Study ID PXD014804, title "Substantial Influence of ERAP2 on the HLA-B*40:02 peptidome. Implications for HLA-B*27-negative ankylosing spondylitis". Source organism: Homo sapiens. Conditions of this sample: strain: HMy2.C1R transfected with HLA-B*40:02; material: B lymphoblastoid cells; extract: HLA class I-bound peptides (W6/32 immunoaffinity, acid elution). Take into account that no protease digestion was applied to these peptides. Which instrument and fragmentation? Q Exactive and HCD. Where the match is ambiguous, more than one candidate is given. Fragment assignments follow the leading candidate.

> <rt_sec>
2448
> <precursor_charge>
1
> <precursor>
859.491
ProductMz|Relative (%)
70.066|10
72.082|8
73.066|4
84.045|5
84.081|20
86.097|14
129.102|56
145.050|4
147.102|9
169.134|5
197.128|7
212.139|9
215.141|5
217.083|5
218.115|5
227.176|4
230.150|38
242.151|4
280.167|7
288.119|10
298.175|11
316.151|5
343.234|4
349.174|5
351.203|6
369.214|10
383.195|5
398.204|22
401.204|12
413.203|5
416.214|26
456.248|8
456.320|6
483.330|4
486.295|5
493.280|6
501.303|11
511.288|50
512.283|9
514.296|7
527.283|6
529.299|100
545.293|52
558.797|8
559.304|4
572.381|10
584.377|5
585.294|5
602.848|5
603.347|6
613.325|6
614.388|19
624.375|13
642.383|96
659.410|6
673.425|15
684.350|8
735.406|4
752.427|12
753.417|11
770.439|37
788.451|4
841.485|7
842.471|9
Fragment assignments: 218.12 -> y2 +QA, 572.38 -> y5 +KLL, 673.43 -> y6 +T, 288.12 -> b3 +GET, 416.21 -> b4 +K, 529.30 -> b5 +L, 642.38 -> b6 +L, 770.44 -> b7 +Q, 398.20 -> b4-H2O, 511.29 -> b5-H2O, 624.38 -> b6-H2O, 752.43 -> b7-H2O, 753.42 -> b7-NH3, 501.30 -> a5, 614.39 -> a6, 841.49 -> p-H2O, 212.14 -> internal TK-H2O, 227.18 -> internal LL, 230.15 -> internal TK, 242.15 -> internal LQ, 343.23 -> internal TKL, 456.32 -> internal TKLL, 483.33 -> internal KLLQ, 84.05 -> imm(E-H2O), 84.08 -> imm(K-NH3), 86.10 -> imm(L/I)
Putative peptide: GETKLLQA, 0.99
Modifications: none | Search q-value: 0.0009 | From protein: MHC class II transactivator (CIITA, P33076) | Location: 903-910 | Organism: Homo sapiens | Measured neutral mass: 858.484 Da | Residues the ladder does not order: G1-E2